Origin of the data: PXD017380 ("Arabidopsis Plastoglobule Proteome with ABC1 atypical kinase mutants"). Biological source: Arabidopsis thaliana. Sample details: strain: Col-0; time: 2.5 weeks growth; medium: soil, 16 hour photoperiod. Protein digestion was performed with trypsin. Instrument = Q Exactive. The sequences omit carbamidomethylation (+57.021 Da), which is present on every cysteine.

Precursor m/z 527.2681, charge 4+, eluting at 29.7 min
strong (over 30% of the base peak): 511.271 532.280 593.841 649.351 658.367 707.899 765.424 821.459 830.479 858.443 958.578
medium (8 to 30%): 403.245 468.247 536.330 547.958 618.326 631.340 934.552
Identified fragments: p-CH4SO 4+ (511.271), y5 (532.280), y10 2+ (536.330), y11 2+ (593.841), y6 (631.340), y12-H2O 2+ (649.351), y12 2+ (658.367), y13 2+ (707.899), y14 2+ (765.424), y8 (830.479), y16 2+ (858.443), y9 (958.578)
Possible peptides:
#1 TAM(ox)AGEDVEDIKAKVEAANK | 99%
Modifications: oxidation on M3 | Theoretical neutral mass: 2105.0310 Da | Mass error: +5.8 ppm | Backbone bonds with an ion: 10 of 19 | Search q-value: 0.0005